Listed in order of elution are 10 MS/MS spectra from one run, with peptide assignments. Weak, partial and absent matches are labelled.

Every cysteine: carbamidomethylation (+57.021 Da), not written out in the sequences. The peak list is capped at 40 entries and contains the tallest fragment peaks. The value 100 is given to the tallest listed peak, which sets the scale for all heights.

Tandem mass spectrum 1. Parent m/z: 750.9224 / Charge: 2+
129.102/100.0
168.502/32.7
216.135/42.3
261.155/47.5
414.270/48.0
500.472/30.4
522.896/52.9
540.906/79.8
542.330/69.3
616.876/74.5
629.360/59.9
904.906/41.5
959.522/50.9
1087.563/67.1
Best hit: VSKVENSKSPALNK (confidence 0.90)
Monoisotopic mass: 1499.8308 Da | Precursor error: -0.3 ppm | Matched intensity: 61% | Organism: Bacillus atrophaeus
Ion assignments: 261.155 [y2] | 542.330 [y5] | 629.360 [y6] | 1087.563 [y10] | 414.270 [b4] | 959.522 [b9] | 129.102 [y1-H2O] | 216.135 [SK internal]

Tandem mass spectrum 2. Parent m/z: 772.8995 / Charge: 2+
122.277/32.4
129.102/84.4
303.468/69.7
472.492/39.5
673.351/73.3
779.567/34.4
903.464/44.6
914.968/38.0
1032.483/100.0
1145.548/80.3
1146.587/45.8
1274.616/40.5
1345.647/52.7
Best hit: AKAEIEETPSGKER (confidence 0.90)
Monoisotopic mass: 1543.7842 Da | Precursor error: +0.2 ppm | Matched intensity: 53% | Organism: Bacillus atrophaeus
Ion assignments: 673.351 [y6] | 903.464 [y8] | 1032.483 [y9] | 1145.548 [y10] | 1274.616 [y11] | 1345.647 [y12]

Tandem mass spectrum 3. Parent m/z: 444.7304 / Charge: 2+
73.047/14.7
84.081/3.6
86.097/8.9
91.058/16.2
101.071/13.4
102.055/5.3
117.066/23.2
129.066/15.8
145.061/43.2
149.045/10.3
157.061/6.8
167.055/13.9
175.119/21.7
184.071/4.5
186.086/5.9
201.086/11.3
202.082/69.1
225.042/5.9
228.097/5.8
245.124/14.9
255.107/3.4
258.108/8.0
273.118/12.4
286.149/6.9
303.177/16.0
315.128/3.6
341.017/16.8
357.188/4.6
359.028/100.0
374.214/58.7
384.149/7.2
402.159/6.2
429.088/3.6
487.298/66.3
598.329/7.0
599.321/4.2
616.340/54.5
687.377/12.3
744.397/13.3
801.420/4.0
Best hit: SGGAELAQR (confidence 0.99)
Monoisotopic mass: 887.4461 Da | Precursor error: +0.2 ppm | Matched intensity: 72% | Organism: Bacillus atrophaeus
Ion assignments: 175.119 [y1] | 303.177 [y2] | 374.214 [y3] | 487.298 [y4] | 616.340 [y5] | 687.377 [y6] | 744.397 [y7] | 801.420 [y8] | 145.061 [b2] | 202.082 [b3] | 273.118 [b4] | 402.159 [b5] | 286.149 [y2-NH3] | 357.188 [y3-NH3] | 598.329 [y5-H2O] | 184.071 [b3-H2O] | 255.107 [b4-H2O] | 384.149 [b5-H2O] | 117.066 [a2] | 245.124 [a4] | 129.066 [GA internal] | 186.086 [GGA internal] | 201.086 [AE internal] | 258.108 [GAE internal] | 315.128 [GGAE internal] | 86.097 [L/I immonium] | 101.071 [Q immonium] | 102.055 [E immonium]

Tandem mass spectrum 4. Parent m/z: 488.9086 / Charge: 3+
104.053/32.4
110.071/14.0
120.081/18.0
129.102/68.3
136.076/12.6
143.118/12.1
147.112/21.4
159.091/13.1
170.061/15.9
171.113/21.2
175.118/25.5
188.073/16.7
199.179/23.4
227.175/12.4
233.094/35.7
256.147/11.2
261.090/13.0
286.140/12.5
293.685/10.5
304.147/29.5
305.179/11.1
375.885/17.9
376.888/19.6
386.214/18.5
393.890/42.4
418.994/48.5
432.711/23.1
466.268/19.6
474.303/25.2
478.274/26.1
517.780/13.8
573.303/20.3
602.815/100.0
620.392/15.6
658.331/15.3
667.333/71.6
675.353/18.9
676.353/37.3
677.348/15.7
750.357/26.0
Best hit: MESGESVRDSVIR (confidence 0.90)
Monoisotopic mass: 1463.7038 Da | Precursor error: +0.1 ppm | Matched intensity: 34% | Organism: Bacillus atrophaeus
Ion assignments: 175.118 [y1] | 474.303 [y4] | 466.268 [y8++] | 602.815 [y11++] | 667.333 [y12++] | 261.090 [b2] | 658.331 [y12-H2O++] | 233.094 [a2] | 104.053 [M immonium]

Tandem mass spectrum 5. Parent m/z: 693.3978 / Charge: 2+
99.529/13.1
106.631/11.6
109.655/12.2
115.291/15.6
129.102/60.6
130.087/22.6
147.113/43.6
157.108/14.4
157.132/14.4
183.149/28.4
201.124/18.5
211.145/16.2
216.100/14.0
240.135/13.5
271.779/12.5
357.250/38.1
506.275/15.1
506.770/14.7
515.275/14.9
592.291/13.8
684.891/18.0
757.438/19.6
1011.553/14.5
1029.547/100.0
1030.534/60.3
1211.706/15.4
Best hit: RPNYILGTNPIK (confidence 0.90)
Monoisotopic mass: 1384.7827 Da | Precursor error: -1.2 ppm | Matched intensity: 66% | Organism: Bacillus atrophaeus
Ion assignments: 147.113 [y1] | 357.250 [y3] | 757.438 [b6] | 1029.547 [b9] | 515.275 [b9++] | 129.102 [y1-H2O] | 130.087 [y1-NH3] | 1011.553 [b9-H2O] | 506.275 [b9-H2O++] | 506.770 [b9-NH3++] | 684.891 [parent-NH3++] | 183.149 [PI-CO internal] | 211.145 [PI internal] | 216.100 [TN internal]

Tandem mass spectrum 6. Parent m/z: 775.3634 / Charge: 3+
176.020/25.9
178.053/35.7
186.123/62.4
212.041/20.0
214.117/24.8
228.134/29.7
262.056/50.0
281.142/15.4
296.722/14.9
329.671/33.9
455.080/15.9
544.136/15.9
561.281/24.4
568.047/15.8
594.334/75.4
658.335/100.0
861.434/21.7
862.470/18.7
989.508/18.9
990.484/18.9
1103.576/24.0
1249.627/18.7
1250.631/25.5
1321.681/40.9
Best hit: NVLIEMHGNNGSIDGDPPAAM(+15.99)R (confidence 0.60) / another sequence or form (confidence 0.40)
Ion assignments: 561.281 [y5] | 281.142 [y5++] | 658.335 [y6] | 329.671 [y6++] | 214.117 [b2] | 594.334 [y6-CH4SO] | 990.484 [b9-H2O] | 186.123 [a2]

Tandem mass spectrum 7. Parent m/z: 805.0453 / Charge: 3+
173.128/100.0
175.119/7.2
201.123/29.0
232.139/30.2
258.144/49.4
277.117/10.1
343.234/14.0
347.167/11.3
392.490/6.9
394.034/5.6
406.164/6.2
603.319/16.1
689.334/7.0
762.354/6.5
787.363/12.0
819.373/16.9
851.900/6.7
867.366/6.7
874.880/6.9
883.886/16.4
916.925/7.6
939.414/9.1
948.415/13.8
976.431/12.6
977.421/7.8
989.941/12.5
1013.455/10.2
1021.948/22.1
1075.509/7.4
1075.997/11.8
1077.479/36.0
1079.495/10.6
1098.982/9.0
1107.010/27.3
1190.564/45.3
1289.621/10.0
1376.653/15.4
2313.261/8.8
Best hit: TVGLFEENM(+15.99)SVLTEEDQKDGR (confidence 0.99)
Monoisotopic mass: 2412.1115 Da | Precursor error: +1.1 ppm | Matched intensity: 77% | Organism: Bacillus atrophaeus
Ion assignments: 175.119 [y1] | 232.139 [y2] | 347.167 [y3] | 603.319 [y5] | 976.431 [y8] | 1077.479 [y9] | 1190.564 [y10] | 1289.621 [y11] | 1376.653 [y12] | 762.354 [y13++] | 819.373 [y14++] | 883.886 [y15++] | 948.415 [y16++] | 1021.948 [y17++] | 1107.010 [y19++] | 201.123 [b2] | 258.144 [b3] | 851.900 [y15-CH4SO++] | 939.414 [y16-H2O++] | 173.128 [a2] | 277.117 [FE internal]

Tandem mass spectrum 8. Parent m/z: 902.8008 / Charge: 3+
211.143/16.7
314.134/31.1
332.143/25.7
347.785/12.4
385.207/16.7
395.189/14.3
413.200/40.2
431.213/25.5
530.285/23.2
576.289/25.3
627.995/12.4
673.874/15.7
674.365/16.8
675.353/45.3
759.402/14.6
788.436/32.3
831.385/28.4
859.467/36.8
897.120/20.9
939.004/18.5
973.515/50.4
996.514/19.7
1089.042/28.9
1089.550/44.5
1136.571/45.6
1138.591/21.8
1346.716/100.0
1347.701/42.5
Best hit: ETTVVWDKDTGKPIYNAIVWQSR (confidence 0.99)
Monoisotopic mass: 2705.3813 Da | Precursor error: -0.3 ppm | Matched intensity: 78% | Organism: Bacillus atrophaeus
Ion assignments: 576.289 [y4] | 675.353 [y5] | 788.436 [y6] | 859.467 [y7] | 973.515 [y8] | 1136.571 [y9] | 1346.716 [y11] | 1089.042 [y18++] | 1138.591 [y19++] | 332.143 [b3] | 431.213 [b4] | 530.285 [b5] | 831.385 [b7] | 314.134 [b3-H2O] | 413.200 [b4-H2O] | 897.120 [parent-NH3+++] | 211.143 [PI internal] | 1089.550 [y18++ isotope]

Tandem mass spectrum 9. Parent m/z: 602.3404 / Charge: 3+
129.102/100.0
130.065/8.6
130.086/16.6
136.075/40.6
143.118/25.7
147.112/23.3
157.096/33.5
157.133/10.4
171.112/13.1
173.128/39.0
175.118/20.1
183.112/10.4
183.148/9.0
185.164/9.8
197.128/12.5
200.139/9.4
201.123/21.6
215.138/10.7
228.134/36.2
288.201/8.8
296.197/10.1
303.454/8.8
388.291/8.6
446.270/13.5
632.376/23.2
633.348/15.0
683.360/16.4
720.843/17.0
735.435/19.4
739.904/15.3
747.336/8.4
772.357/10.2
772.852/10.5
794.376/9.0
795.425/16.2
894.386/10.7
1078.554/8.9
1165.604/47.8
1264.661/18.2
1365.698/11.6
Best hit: GVAVLTVSDDLFAEKIK (confidence 0.99)
Monoisotopic mass: 1803.9982 Da | Precursor error: +0.6 ppm | Matched intensity: 63% | Organism: Bacillus atrophaeus
Ion assignments: 147.112 [y1] | 388.291 [y3] | 735.435 [y6] | 1165.604 [y10] | 1264.661 [y11] | 683.360 [y12++] | 739.904 [y13++] | 157.096 [b2] | 228.134 [b3] | 130.086 [y1-NH3] | 129.102 [a2] | 200.139 [a3] | 143.118 [VA-CO internal] | 171.112 [VA internal] | 173.128 [TV-CO internal] | 183.112 [TV-H2O internal] | 197.128 [LT-H2O internal] | 201.123 [TV internal] | 215.138 [LT internal]

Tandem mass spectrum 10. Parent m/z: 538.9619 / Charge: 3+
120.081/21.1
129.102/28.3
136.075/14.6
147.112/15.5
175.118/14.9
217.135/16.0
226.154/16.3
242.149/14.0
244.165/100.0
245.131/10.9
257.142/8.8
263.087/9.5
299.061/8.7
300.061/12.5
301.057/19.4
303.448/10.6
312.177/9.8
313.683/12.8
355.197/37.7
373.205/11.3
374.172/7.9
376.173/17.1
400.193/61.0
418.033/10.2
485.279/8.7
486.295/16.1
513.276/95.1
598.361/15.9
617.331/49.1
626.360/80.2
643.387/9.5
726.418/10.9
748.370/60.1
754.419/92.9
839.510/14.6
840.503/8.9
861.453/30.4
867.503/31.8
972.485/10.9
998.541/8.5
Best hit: RNEILQLMMIEPK (confidence 0.99)
Monoisotopic mass: 1613.8633 Da | Precursor error: +0.3 ppm | Matched intensity: 85% | Organism: Bacillus atrophaeus
Ion assignments: 147.112 [y1] | 244.165 [y2] | 373.205 [y3] | 486.295 [y4] | 617.331 [y5] | 748.370 [y6] | 861.453 [y7] | 400.193 [b3] | 513.276 [b4] | 257.142 [b4++] | 626.360 [b5] | 313.683 [b5++] | 754.419 [b6] | 867.503 [b7] | 998.541 [b8] | 129.102 [y1-H2O] | 226.154 [y2-H2O] | 355.197 [y3-H2O] | 972.485 [y8-NH3] | 485.279 [a4] | 598.361 [a5] | 839.510 [a7] | 217.135 [LM-CO internal] | 242.149 [LQ internal] | 245.131 [LM internal] | 263.087 [MM internal] | 374.172 [MIE internal] | 376.173 [LMM internal]

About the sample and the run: The sample comes from Bacillus atrophaeus ATCC 9372. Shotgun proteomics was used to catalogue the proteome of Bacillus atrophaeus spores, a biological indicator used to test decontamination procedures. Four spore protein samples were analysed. The digest was prepared with trypsin. Tandem mass spectra were obtained on Q Exactive HF.